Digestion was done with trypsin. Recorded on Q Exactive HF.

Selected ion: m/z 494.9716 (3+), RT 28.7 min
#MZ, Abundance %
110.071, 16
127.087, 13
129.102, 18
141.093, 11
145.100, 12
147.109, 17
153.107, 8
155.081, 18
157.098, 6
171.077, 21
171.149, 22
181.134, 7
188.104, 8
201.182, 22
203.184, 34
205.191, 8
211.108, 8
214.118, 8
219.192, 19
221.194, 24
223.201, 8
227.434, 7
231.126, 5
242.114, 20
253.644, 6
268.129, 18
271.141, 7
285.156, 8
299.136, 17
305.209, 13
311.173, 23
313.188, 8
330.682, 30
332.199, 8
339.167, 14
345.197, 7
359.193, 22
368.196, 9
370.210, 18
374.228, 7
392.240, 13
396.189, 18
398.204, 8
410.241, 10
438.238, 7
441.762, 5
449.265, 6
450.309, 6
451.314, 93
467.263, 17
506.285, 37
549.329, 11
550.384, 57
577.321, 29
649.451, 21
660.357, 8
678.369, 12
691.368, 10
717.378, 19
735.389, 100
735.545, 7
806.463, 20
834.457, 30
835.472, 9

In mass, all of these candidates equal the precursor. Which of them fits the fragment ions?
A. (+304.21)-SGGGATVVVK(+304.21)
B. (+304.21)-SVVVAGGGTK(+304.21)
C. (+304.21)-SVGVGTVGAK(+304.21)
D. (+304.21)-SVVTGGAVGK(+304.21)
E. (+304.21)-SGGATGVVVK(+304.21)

Answer: E
Per candidate, the matched b and y ions number 8 for A, 2 for B, 2 for C, 2 for D and 10 for E.

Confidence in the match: near certain
Fragment annotation: 305.21 [cleaved tag] | 392.24 [b1] | 449.27 [b2] | 451.31 [y1] | 506.29 [b3] | 549.33 [a4] | 550.38 [y2] | 577.32 [b4] | 649.45 [y3] | 660.36 [b5-H2O] | 678.37 [b5] | 717.38 [b6-H2O] | 735.39 [b6] | 806.46 [a7] | 834.46 [b7]